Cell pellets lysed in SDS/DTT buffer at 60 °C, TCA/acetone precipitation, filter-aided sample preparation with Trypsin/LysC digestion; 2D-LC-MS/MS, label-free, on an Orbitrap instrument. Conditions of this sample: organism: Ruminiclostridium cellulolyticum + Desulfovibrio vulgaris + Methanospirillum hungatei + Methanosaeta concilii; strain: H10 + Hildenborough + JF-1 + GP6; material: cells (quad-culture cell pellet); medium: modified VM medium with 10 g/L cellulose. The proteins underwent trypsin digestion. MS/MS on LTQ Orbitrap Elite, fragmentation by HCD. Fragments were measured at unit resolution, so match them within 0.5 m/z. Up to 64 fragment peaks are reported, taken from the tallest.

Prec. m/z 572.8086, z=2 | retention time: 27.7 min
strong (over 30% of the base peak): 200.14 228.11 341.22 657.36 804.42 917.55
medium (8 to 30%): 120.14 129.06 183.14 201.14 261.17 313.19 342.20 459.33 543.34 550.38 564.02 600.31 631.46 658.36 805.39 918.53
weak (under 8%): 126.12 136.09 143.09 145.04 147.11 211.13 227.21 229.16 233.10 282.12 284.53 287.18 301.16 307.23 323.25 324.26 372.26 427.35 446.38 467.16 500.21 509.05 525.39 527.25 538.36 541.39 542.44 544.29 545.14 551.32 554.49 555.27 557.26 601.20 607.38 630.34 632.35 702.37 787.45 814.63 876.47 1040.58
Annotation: 147.11 -> y1, 261.17 -> y2, 446.38 -> y4, 543.34 -> y5, 600.31 -> y6, 657.36 -> y7, 804.42 -> y8, 917.55 -> y9, 459.33 -> y9++, 228.11 -> b2, 341.22 -> b3, 129.06 -> y1-H2O, 372.26 -> y3-NH3, 787.45 -> y8-NH3, 211.13 -> b2-NH3, 323.25 -> b3-H2O, 527.25 -> b5-H2O, 200.14 -> a2, 313.19 -> a3, 564.02 -> prec-H2O++, 120.14 -> F immonium, 601.20 -> y6 isotope, 658.36 -> y7 isotope, 805.39 -> y8 isotope, 918.53 -> y9 isotope
Assignment: NLLFGGPGQNK
Confidence in the match: 99%
Other candidates: none close
Mods: none
Molecular formula: C51H81N15O15
Calculated monoisotopic mass: 1143.6037 Da
Matched intensity: 71%
Bond coverage: 8 of 10
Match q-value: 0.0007
Protein match: cellulase (Ccel_0920, B8I8Q5)
Species: Ruminiclostridium cellulolyticum
Measured neutral mass: 1143.603 Da
Specificity: one end was not made by the enzyme